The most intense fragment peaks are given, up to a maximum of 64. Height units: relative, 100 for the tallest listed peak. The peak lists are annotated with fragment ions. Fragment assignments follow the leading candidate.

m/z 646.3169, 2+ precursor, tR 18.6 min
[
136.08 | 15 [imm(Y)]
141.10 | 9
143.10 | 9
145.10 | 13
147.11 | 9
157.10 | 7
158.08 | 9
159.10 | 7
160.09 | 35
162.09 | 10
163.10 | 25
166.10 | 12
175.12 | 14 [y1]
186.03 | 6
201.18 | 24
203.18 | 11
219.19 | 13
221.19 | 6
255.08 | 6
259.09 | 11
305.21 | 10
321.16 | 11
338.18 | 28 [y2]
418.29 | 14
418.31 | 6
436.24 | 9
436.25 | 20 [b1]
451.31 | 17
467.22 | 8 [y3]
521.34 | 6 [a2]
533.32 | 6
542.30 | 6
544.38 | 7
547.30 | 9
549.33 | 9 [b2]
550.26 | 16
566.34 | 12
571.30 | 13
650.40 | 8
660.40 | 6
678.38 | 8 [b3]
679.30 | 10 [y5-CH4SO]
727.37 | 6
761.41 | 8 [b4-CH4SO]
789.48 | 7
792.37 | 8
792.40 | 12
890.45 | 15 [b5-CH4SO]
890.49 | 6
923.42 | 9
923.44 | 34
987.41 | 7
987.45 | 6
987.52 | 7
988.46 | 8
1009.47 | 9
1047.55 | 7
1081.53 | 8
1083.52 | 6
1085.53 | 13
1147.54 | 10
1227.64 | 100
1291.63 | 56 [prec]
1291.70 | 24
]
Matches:
- [+304.2054]-MLEM[+15.9949]EYR	90%
PTMs: an iTRAQ 8-plex tag on the N-terminus and oxidation on M4
Molecular formula: C48[13C]7H90N13[15N]O17S2
Calculated monoisotopic mass: 1290.6255 Da
Intensity explained: 23%
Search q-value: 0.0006
From protein: CBS domain-containing protein (TEU_04775, A0A097QT94)
Protein positions: 86-92
Neutral mass: 1290.619 Da
Order taken from the database: none

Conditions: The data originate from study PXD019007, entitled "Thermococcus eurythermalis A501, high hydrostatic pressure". The origin of the sample is Thermococcus eurythermalis. Sample conditions: strain: A501; material: cells; medium: Thermococcales rich medium; genome: CP008887-CP008888. For digestion, trypsin was used. Which instrument? TripleTOF 5600.